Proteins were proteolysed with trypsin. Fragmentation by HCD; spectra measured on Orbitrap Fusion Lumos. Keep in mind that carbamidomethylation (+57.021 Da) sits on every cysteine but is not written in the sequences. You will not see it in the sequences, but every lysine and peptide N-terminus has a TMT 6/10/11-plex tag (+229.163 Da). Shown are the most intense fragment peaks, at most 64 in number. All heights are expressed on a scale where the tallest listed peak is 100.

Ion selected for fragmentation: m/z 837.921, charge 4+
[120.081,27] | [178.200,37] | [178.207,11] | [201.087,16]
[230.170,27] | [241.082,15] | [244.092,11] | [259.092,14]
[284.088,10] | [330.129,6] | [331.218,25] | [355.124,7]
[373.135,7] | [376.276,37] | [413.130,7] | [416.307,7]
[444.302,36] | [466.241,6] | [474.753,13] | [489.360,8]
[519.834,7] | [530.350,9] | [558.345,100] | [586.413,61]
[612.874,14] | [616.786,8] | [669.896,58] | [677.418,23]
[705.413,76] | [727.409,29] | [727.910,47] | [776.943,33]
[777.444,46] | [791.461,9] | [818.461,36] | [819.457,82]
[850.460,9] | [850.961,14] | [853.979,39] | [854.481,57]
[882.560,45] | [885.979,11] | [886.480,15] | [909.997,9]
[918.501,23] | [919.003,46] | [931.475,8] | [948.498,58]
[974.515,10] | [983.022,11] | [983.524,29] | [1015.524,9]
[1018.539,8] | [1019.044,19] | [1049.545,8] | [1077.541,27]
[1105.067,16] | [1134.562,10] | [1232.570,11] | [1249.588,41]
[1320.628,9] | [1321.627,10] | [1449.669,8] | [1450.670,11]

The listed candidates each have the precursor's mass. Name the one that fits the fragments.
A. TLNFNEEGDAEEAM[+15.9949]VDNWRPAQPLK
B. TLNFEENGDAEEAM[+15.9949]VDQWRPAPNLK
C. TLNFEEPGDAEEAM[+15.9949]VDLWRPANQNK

Answer A: TLNFNEEGDAEEAM[+15.9949]VDNWRPAQPLK. Number of matched b and y ions: 22 for A, 16 for B and 5 for C.

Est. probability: 0.99
Peak assignments: [(120.081, "Imm-F"), (201.087, "internal-AE"), (230.170, "whole tag"), (241.082, "internal-EE-H2O"), (244.092, "internal-NE"), (259.092, "internal-EE"), (330.129, "internal-AEE"), (331.218, "b(1)"), (355.124, "internal-NEE-H2O"), (373.135, "internal-NEE"), (376.276, "y(1)"), (416.307, "a(2)"), (444.302, "b(2)"), (489.360, "y(2)"), (519.834, "y(7) 2+"), (530.350, "a(3)"), (558.345, "b(3)"), (586.413, "y(3)"), (612.874, "y(8) 2+"), (669.896, "y(9) 2+"), (677.418, "a(4)"), (705.413, "b(4)"), (727.409, "y(10) 2+"), (727.910, "y(10) 2+ M+1"), (776.943, "y(11) 2+"), (777.444, "y(11) 2+ M+1"), (791.461, "a(5)"), (818.461, "y(12)-CH4SO 2+"), (819.457, "b(5)"), (850.460, "y(12) 2+"), (850.961, "y(12) 2+ M+1"), (853.979, "y(13)-CH4SO 2+"), (854.481, "y(13)-CH4SO 2+ M+1"), (882.560, "y(6)"), (885.979, "y(13) 2+"), (886.480, "y(13) 2+ M+1"), (931.475, "b(6)-NH3"), (948.498, "b(6)"), (1049.545, "a(7)"), (1077.541, "b(7)"), (1134.562, "b(8)"), (1232.570, "b(9)-NH3"), (1249.588, "b(9)"), (1320.628, "b(10)"), (1321.627, "b(10) M+1"), (1449.669, "b(11)"), (1450.670, "b(11) M+1")]